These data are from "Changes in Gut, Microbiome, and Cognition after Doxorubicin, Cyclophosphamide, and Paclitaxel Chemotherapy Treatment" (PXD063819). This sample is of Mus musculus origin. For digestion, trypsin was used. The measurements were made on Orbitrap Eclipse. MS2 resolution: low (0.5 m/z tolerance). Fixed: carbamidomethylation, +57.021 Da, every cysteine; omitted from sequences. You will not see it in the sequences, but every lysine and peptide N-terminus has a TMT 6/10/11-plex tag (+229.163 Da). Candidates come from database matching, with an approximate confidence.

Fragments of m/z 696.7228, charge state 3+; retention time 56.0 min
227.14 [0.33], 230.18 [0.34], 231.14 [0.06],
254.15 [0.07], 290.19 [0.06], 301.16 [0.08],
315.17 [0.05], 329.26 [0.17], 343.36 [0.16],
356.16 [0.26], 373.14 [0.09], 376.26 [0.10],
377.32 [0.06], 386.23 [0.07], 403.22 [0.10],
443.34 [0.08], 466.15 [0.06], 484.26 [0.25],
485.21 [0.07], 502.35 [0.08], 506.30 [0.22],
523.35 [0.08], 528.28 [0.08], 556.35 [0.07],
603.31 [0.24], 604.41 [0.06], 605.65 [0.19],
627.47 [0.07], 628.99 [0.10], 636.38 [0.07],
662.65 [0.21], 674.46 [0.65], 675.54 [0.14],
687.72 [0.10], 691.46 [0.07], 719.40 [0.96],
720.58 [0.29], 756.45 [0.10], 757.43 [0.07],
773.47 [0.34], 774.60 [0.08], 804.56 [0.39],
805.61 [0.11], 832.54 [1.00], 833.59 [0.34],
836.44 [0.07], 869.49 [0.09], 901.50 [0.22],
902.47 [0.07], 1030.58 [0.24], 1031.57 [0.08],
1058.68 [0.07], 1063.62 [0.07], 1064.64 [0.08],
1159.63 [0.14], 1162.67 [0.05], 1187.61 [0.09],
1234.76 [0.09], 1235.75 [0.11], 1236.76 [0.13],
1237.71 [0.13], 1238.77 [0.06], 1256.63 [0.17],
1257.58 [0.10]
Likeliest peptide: LYVGGLPEEQVATVLDR
ID confidence: 0.99
Monoisotopic mass: 2087.1466 Da
Error: +0.0 ppm
Explained intensity: 65%
Backbone bonds with an ion: 13 of 16
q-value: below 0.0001
Source protein: Agrin (Agrn, A2ASQ1)
Organism: Mus musculus
Measured neutral mass: 2087.147 Da
Explained peaks:
227.14 [0.33] (?), 230.18 [0.34] (?), 231.14 [0.06] (?),
254.15 [0.07] (?), 290.19 [0.06] (y2), 301.16 [0.08] (?),
315.17 [0.05] (?), 329.26 [0.17] (?), 343.36 [0.16] (b1),
356.16 [0.26] (?), 373.14 [0.09] (?), 376.26 [0.10] (?),
377.32 [0.06] (?), 386.23 [0.07] (y3-NH3), 403.22 [0.10] (y3),
443.34 [0.08] (?), 466.15 [0.06] (?), 484.26 [0.25] (y4-H2O),
485.21 [0.07] (y4-H2O+i), 502.35 [0.08] (y4), 506.30 [0.22] (b2),
523.35 [0.08] (?), 528.28 [0.08] (?), 556.35 [0.07] (?),
603.31 [0.24] (y5), 604.41 [0.06] (y5+i), 605.65 [0.19] (?),
627.47 [0.07] (?), 628.99 [0.10] (y11²⁺), 636.38 [0.07] (?),
662.65 [0.21] (?), 674.46 [0.65] (y6), 675.54 [0.14] (y6+i),
687.72 [0.10] (?), 691.46 [0.07] (a5), 719.40 [0.96] (b5),
720.58 [0.29] (b5+i), 756.45 [0.10] (y7-NH3), 757.43 [0.07] (?),
773.47 [0.34] (y7), 774.60 [0.08] (y7+i), 804.56 [0.39] (a6),
805.61 [0.11] (?), 832.54 [1.00] (b6), 833.59 [0.34] (b6+i),
836.44 [0.07] (?), 869.49 [0.09] (?), 901.50 [0.22] (y8),
902.47 [0.07] (y8+i), 1030.58 [0.24] (y9), 1031.57 [0.08] (y9+i),
1058.68 [0.07] (b8), 1063.62 [0.07] (?), 1064.64 [0.08] (?),
1159.63 [0.14] (y10), 1162.67 [0.05] (?), 1187.61 [0.09] (b9),
1234.76 [0.09] (?), 1235.75 [0.11] (?), 1236.76 [0.13] (?),
1237.71 [0.13] (?), 1238.77 [0.06] (?), 1256.63 [0.17] (y11),
1257.58 [0.10] (y11+i)